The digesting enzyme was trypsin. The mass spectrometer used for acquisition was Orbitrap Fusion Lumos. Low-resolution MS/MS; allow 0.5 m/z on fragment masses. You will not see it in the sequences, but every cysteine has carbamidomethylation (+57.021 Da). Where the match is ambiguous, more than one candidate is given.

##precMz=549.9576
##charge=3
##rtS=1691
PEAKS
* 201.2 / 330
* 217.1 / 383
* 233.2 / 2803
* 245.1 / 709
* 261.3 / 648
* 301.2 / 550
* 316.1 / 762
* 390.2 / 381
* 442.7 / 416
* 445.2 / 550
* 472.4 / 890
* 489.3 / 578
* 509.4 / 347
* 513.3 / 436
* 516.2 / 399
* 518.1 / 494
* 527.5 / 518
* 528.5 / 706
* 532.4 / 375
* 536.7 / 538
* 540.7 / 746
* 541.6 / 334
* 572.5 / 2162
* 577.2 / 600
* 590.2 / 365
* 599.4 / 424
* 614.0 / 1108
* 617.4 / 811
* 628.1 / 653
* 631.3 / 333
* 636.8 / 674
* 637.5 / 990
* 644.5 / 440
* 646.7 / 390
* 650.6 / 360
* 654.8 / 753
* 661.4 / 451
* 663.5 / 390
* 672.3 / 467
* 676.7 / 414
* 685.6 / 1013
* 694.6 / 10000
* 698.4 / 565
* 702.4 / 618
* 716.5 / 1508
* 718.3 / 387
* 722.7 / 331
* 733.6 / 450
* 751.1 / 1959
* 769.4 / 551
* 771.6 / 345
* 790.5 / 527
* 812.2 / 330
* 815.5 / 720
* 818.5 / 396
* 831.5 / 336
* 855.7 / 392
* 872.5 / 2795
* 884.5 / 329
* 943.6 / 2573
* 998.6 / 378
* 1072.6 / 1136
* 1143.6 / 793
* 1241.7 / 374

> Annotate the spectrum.
y3+ = 390.2; y4+ = 489.3; y4++ = 245.1; y5+ = 617.4; y6+ = 716.5; y7+ = 815.5; y8+ = 872.5; y9+ = 943.6; y9++ = 472.4; y10+ = 1072.6; y11+ = 1143.6; y11++ = 572.5; y13++ = 694.6; y14++ = 751.1; b2+ = 261.3; b10++ = 516.2; y5-H2O+ = 599.4; y6-H2O+ = 698.4; y13-H2O++ = 685.6; b12-NH3+ = 1241.7; a2+ = 233.2

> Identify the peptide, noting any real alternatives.
FIDEAEAGVVKVNEK - 99%

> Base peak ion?
m/z 694.6: y13++, the last 13 residues (DEAEAGVVKVNEK), charge 2+.

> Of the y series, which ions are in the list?
y3, y4, y5, y6, y7, y8, y9, y10, y11, y13 and y14.